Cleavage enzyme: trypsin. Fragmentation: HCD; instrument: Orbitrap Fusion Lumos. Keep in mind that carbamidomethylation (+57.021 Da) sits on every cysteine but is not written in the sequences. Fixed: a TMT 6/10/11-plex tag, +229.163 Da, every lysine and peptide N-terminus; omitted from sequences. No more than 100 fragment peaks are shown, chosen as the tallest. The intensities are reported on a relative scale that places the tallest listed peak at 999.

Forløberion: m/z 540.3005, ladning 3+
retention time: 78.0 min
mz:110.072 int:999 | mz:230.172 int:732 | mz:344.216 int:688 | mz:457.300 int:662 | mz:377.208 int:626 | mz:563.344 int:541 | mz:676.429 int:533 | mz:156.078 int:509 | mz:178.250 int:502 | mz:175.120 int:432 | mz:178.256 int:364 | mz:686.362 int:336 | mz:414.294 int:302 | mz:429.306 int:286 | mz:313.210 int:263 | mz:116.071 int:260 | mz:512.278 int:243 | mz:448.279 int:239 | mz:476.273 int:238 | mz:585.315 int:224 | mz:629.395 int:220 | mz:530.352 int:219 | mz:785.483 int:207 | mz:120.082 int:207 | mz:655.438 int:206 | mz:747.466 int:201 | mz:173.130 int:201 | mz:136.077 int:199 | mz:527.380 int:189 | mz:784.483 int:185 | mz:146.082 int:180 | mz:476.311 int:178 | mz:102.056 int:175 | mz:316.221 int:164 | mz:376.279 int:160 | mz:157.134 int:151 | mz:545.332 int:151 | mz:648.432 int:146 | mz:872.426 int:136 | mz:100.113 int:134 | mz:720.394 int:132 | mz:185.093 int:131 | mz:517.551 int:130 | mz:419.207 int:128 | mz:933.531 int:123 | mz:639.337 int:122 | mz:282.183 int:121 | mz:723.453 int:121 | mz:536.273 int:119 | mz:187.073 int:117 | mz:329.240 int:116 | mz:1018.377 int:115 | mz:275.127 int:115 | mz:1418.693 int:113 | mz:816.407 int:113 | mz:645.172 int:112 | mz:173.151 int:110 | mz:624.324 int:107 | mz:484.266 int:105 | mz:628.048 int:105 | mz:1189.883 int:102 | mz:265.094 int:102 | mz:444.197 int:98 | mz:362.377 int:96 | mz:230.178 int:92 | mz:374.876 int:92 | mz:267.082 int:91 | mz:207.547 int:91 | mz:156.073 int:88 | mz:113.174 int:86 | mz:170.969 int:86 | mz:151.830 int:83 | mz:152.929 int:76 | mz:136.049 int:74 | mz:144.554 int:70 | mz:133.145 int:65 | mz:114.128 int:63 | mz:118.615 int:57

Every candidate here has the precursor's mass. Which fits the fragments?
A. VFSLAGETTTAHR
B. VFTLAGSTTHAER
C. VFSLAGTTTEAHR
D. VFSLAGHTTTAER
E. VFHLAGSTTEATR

Pick A, VFSLAGETTTAHR.

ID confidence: 99%
Ions assigned: 110.072 [imm(H)]; 230.172 [whole tag]; 563.344 [b3]; 676.429 [b4]; 175.120 [y1]; 686.362 [y6]; 585.315 [y5]; 120.082 [imm(F)]; 747.466 [b5]; 476.311 [b2]; 102.056 [imm(E)]; 545.332 [b3-H2O]; 648.432 [a4]; 872.426 [y8]; 933.531 [b7]; 329.240 [b1]; 484.266 [y4]